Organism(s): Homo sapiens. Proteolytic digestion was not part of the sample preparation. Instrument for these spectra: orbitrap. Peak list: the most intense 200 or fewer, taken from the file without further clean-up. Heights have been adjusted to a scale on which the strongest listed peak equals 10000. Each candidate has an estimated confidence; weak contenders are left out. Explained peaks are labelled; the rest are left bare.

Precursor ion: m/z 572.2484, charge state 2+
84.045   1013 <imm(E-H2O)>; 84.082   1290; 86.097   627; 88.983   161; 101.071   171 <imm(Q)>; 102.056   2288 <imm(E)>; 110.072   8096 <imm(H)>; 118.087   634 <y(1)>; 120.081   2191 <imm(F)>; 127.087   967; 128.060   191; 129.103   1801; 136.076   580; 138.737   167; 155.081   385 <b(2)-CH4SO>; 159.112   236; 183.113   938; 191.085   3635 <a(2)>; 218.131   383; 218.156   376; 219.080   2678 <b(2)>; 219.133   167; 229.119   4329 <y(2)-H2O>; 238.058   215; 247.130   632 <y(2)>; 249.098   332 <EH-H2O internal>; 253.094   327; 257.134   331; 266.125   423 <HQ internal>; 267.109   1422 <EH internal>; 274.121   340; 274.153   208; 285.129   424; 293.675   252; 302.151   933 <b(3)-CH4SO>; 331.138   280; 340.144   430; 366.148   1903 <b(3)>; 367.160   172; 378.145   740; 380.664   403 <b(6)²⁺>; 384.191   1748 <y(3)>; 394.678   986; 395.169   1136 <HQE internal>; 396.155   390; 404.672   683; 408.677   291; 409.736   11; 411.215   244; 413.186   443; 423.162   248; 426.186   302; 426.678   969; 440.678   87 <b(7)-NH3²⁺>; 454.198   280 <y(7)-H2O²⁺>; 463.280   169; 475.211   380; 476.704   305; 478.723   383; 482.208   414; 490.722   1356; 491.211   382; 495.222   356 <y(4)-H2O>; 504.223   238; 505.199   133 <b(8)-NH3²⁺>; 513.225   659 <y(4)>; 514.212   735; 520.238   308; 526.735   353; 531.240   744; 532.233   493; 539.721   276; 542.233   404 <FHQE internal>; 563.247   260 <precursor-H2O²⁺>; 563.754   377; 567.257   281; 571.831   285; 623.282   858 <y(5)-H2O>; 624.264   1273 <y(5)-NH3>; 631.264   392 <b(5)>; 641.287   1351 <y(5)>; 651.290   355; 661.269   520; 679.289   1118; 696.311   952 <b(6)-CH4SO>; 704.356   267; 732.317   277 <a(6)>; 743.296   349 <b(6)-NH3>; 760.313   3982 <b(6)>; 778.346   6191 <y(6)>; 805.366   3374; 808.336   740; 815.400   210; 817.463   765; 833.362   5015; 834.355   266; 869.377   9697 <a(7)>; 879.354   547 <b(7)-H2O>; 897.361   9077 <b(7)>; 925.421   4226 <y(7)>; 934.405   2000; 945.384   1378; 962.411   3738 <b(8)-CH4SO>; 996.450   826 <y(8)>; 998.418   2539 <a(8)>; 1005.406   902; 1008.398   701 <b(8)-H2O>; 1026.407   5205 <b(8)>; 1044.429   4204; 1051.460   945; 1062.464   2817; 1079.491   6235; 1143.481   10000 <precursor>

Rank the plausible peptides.
M[+15.9949]AFHQEHEV (confidence 99%)

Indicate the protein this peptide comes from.
SUN domain-containing protein 1 (SUN1, O94901), residues 425 to 433.